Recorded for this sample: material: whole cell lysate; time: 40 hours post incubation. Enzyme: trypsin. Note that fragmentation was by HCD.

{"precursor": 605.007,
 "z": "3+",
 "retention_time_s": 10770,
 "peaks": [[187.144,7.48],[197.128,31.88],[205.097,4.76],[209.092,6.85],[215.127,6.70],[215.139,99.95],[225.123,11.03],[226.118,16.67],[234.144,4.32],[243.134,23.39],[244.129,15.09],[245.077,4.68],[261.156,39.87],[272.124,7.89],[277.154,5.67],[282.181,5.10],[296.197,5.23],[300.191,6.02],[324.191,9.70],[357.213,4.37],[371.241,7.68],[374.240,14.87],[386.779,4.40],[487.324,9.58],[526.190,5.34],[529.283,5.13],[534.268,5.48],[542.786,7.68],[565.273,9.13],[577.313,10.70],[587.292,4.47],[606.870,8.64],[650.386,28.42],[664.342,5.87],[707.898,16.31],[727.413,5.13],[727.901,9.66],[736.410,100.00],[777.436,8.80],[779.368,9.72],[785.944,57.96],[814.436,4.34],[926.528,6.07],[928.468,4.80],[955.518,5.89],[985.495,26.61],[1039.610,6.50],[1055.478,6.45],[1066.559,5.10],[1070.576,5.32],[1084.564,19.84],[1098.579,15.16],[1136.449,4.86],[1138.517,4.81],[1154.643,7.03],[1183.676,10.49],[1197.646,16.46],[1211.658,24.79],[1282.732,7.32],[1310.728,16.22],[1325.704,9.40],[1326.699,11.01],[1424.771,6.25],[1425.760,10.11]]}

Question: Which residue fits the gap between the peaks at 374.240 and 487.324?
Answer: Spacing 113.084 -> leucine or isoleucine (L/I), residue mass 113.084.

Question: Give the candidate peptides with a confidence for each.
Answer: EIVGDSIDRVLELLNK
Confidence: 98%

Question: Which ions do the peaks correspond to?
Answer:
  261.16 y2
  374.24 y3
  487.32 y4
  606.87 y10++
  650.39 y11++
  707.90 y12++
  736.41 y13++
  785.94 y14++
  243.13 b2
  985.50 b9
  1084.56 b10
  542.79 b10++
  1197.65 b11
  1326.70 b12
  244.13 y2-NH3
  357.21 y3-NH3
  1282.73 y11-NH3
  727.90 y13-NH3++
  777.44 y14-NH3++
  225.12 b2-H2O
  324.19 b3-H2O
  1066.56 b10-H2O
  534.27 b10-NH3++
  215.14 a2
  272.12 int(VGD)

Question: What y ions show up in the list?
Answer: y2, y3, y4, y10, y11, y12, y13 and y14.